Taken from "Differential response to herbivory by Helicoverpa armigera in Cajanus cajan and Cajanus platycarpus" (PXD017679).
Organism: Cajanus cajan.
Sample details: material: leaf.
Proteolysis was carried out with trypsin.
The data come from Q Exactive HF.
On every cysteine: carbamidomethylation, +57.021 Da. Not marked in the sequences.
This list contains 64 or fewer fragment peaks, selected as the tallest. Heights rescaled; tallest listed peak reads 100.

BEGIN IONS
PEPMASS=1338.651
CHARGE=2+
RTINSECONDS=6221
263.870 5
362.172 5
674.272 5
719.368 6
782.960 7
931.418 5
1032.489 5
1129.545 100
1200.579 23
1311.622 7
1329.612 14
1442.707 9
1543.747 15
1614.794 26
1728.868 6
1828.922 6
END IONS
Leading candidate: VFDVDSNATIATLEAPPSEVWQMR
Confidence: 90%
Explained intensity: 91% | Bond coverage: 10 of 23 | Species: Cajanus cajan | Measured neutral mass: 2675.287 Da
Explained peaks:
ion	m/z
b3	362.172
y5	719.368
b9-H2O	931.418
y8	1032.489
y9	1129.545
y10	1200.579
y11-H2O	1311.622
y11	1329.612
y12	1442.707
y13	1543.747
y14	1614.794
b18	1828.922